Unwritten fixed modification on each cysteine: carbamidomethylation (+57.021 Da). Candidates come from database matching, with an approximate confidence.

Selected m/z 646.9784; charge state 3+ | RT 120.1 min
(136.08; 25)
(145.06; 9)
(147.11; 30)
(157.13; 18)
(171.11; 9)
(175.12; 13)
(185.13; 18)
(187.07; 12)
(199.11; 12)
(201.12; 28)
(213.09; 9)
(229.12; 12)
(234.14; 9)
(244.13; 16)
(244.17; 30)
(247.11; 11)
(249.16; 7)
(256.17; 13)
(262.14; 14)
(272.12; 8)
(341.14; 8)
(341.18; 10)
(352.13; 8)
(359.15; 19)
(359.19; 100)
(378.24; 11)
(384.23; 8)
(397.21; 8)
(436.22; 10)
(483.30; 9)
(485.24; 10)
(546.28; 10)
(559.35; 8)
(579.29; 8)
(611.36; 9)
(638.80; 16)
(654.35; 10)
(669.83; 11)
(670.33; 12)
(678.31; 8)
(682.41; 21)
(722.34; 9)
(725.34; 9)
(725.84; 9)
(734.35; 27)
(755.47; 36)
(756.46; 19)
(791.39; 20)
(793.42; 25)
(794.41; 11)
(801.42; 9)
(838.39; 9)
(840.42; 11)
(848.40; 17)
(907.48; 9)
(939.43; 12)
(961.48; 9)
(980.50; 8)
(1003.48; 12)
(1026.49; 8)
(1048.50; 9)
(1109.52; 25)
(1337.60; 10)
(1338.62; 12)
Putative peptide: SGVDLENGTCSHPLIPDK
Confidence in the match: very strong
Alternative assignments: none found
Chemical formula: C81H131N23O30S; Matched intensity: 34%; Source protein: Isoleucine--tRNA ligase, mitochondrial (IARS2, Q9NSE4); Protein positions: 355-372; Neutral mass: 1937.913 Da; Order not fixed by the main ion series: S1-G2, N7-H12, P13-I15
Peaks accounted for:
(136.08; 25) (?)
(145.06; 9) (b2)
(147.11; 30) (y1)
(157.13; 18) (?)
(171.11; 9) (?)
(175.12; 13) (?)
(185.13; 18) (?)
(187.07; 12) (?)
(199.11; 12) (?)
(201.12; 28) (?)
(213.09; 9) (?)
(229.12; 12) (?)
(234.14; 9) (?)
(244.13; 16) (b3)
(244.17; 30) (?)
(247.11; 11) (?)
(249.16; 7) (?)
(256.17; 13) (?)
(262.14; 14) (y2)
(272.12; 8) (internal GVD)
(341.14; 8) (b4-H2O)
(341.18; 10) (y3-H2O)
(352.13; 8) (?)
(359.15; 19) (b4)
(359.19; 100) (y3)
(378.24; 11) (?)
(384.23; 8) (?)
(397.21; 8) (?)
(436.22; 10) (?)
(483.30; 9) (?)
(485.24; 10) (?)
(546.28; 10) (?)
(559.35; 8) (?)
(579.29; 8) (?)
(611.36; 9) (?)
(638.80; 16) (?)
(654.35; 10) (?)
(669.83; 11) (y12++)
(670.33; 12) (y12++ isotope)
(678.31; 8) (?)
(682.41; 21) (y6)
(722.34; 9) (?)
(725.34; 9) (y13-H2O++)
(725.84; 9) (y13-NH3++)
(734.35; 27) (y13++)
(755.47; 36) (?)
(756.46; 19) (?)
(791.39; 20) (?)
(793.42; 25) (?)
(794.41; 11) (?)
(801.42; 9) (?)
(838.39; 9) (?)
(840.42; 11) (?)
(848.40; 17) (y15++)
(907.48; 9) (?)
(939.43; 12) (?)
(961.48; 9) (?)
(980.50; 8) (?)
(1003.48; 12) (?)
(1026.49; 8) (?)
(1048.50; 9) (?)
(1109.52; 25) (?)
(1337.60; 10) (?)
(1338.62; 12) (?)

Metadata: The biological material was derived from Homo sapiens. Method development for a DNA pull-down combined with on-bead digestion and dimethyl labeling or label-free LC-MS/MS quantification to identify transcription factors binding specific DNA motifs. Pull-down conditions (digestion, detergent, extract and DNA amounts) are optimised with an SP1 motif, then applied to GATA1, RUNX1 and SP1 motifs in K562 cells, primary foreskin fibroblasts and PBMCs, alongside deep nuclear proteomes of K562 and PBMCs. Sample conditions: material: peripheral blood mononuclear cell nuclear extract; treatment: none (nuclear proteome); extract: nuclear extract, FASP digest; method: label-free, UPS2 spike-in. MS2 fragmentation method: HCD.